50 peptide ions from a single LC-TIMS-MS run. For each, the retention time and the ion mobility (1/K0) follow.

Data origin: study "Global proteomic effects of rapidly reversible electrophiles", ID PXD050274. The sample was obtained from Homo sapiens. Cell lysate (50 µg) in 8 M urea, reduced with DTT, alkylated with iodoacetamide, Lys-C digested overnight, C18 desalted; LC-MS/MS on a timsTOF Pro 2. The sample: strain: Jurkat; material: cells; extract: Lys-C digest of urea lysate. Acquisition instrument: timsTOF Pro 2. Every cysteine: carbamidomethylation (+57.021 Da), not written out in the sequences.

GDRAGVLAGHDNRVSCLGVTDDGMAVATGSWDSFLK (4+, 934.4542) RT 39.9 min; 1/K0 = 0.958
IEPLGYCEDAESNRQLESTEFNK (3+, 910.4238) RT 30.4 min; 1/K0 = 1.000
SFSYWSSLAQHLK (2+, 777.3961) RT 38.3 min; 1/K0 = 1.092
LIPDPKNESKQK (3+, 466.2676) RT 15.7 min; 1/K0 = 0.773
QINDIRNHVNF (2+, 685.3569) RT 26.8 min; 1/K0 = 0.977
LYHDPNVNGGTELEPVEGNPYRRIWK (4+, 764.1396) RT 30.2 min; 1/K0 = 0.966
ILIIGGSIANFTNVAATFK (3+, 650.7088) RT 49.3 min; 1/K0 = 0.917
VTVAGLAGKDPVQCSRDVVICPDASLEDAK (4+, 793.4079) RT 33.2 min; 1/K0 = 1.025
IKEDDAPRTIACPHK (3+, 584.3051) RT 16.8 min; 1/K0 = 0.837
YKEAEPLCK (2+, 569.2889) RT 16.8 min; 1/K0 = 0.903
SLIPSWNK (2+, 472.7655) RT 32.9 min; 1/K0 = 0.793
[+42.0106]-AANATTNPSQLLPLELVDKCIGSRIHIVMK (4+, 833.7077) RT 47.7 min; 1/K0 = 1.066
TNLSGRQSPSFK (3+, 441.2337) RT 18.4 min; 1/K0 = 0.735
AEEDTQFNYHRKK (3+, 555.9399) RT 14.4 min; 1/K0 = 0.767
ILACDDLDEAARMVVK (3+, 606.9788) RT 36.6 min; 1/K0 = 0.898
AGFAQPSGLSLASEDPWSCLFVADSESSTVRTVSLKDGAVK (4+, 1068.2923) RT 45.1 min; 1/K0 = 1.170
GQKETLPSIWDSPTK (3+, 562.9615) RT 30.4 min; 1/K0 = 0.831
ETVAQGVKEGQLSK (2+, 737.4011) RT 19.1 min; 1/K0 = 1.027
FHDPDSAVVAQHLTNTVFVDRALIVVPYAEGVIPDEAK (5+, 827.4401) RT 45.2 min; 1/K0 = 1.061
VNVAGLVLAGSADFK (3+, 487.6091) RT 42.6 min; 1/K0 = 0.835
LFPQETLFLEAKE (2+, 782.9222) RT 41.4 min; 1/K0 = 1.040
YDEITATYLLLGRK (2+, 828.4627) RT 39.1 min; 1/K0 = 1.141
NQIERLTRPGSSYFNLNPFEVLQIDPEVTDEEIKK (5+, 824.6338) RT 45.0 min; 1/K0 = 1.015
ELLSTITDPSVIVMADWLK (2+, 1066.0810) RT 54.6 min; 1/K0 = 1.229
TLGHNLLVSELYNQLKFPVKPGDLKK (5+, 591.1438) RT 39.7 min; 1/K0 = 0.857
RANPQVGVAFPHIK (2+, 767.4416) RT 26.5 min; 1/K0 = 1.074
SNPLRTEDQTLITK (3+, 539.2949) RT 24.7 min; 1/K0 = 0.800
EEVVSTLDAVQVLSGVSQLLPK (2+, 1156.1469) RT 55.8 min; 1/K0 = 1.263
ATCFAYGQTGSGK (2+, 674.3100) RT 21.6 min; 1/K0 = 0.947
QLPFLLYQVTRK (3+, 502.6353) RT 39.3 min; 1/K0 = 0.797
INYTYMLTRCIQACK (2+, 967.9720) RT 35.0 min; 1/K0 = 1.189
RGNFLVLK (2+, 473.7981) RT 26.7 min; 1/K0 = 0.825
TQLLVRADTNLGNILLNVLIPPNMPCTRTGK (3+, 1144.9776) RT 50.2 min; 1/K0 = 1.235
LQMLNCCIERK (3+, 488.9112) RT 25.3 min; 1/K0 = 0.765
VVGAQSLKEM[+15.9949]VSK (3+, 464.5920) RT 21.0 min; 1/K0 = 0.806
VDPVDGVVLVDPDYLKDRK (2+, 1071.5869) RT 35.7 min; 1/K0 = 1.189
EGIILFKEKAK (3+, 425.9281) RT 25.3 min; 1/K0 = 0.771
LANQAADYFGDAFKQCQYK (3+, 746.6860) RT 34.1 min; 1/K0 = 0.991
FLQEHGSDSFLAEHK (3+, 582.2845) RT 25.1 min; 1/K0 = 0.879
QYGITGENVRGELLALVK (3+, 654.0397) RT 40.4 min; 1/K0 = 0.924
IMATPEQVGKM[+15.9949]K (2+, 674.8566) RT 19.2 min; 1/K0 = 0.994
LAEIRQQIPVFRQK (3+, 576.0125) RT 27.7 min; 1/K0 = 0.856
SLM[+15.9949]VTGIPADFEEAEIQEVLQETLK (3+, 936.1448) RT 54.4 min; 1/K0 = 1.110
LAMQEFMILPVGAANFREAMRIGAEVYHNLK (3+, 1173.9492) RT 52.4 min; 1/K0 = 1.135
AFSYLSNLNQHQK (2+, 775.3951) RT 27.9 min; 1/K0 = 1.069
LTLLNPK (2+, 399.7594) RT 27.7 min; 1/K0 = 0.779
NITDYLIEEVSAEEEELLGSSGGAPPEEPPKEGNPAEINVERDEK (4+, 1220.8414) RT 50.9 min; 1/K0 = 1.003
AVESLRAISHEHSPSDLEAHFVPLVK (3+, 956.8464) RT 32.8 min; 1/K0 = 1.075
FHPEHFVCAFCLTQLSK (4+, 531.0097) RT 36.1 min; 1/K0 = 0.844
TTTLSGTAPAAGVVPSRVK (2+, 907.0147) RT 25.3 min; 1/K0 = 1.118